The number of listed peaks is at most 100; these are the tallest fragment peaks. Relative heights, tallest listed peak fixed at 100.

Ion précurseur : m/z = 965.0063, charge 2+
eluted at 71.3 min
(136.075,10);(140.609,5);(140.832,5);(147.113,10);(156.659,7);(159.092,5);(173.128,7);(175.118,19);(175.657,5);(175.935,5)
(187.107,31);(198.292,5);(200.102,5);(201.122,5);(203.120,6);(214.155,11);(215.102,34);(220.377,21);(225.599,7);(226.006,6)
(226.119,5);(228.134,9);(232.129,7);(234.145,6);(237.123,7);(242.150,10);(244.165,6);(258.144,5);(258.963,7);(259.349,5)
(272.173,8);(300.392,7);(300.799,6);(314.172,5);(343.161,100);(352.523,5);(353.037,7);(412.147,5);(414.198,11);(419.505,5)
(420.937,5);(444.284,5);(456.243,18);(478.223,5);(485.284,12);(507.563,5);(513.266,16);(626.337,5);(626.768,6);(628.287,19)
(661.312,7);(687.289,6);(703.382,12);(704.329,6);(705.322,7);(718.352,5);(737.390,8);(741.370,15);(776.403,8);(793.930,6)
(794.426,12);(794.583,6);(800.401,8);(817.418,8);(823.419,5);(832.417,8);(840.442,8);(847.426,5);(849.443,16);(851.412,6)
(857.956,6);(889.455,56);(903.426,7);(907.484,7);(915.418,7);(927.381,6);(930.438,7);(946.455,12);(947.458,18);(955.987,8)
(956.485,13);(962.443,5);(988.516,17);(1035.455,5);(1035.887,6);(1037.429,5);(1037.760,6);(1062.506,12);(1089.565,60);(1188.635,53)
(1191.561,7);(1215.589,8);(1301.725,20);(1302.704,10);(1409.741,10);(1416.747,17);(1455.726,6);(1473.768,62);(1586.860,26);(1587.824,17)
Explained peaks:
  147.113 y(1) +K
  234.145 y(2) +S
  444.284 y(4) +PL
  703.382 y(6) +CR
  889.455 y(8) +GE
  988.516 y(9) +V
  1089.565 y(10) +T
  1188.635 y(11) +V
  1301.725 y(12) +I
  1416.747 y(13) +D
  1473.768 y(14) +G
  737.390 y(14)++
  1586.860 y(15) +I
  793.930 y(15)++
  857.956 y(16)++ +Q
  907.484 y(17)++ +V
  215.102 b(2) +DV
  343.161 b(3) +Q
  456.243 b(4) +I
  513.266 b(5) +G
  628.287 b(6) +D
  741.370 b(7) +I
  840.442 b(8) +V
  849.443 y(16)-NH3++
  823.419 b(8)-NH3
  187.107 a(2)
  955.987 precursor-H2O++
  956.485 precursor-NH3++
  173.128 int VT-CO
  201.122 int VT
  214.155 int QI-CO
  228.134 int VQ
  242.150 int QI
  258.144 int TVG
  414.198 int QIGD
Shortlist: {"DVQIGDIVTVGECRPLSK": "confident, 99%"}
Modified residues: none | Precursor error: -2.9 ppm | Intensity explained: 60% | Bond coverage: 14 of 17 | From protein: Small ribosomal subunit protein uS17 (RPS11, P62280) | Residues: 119-136 | Taxon: Homo sapiens | Stretches of unproven order: G11-E12, C13-R14, P15-L16

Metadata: Taxon: Homo sapiens. Conditions of this sample: strain: HEK293; material: cell lysate; extract: GFP-Trap affinity pull-down. Digestion of the proteins employed trypsin. Instrument and fragmentation method: Q Exactive HF-X, HCD.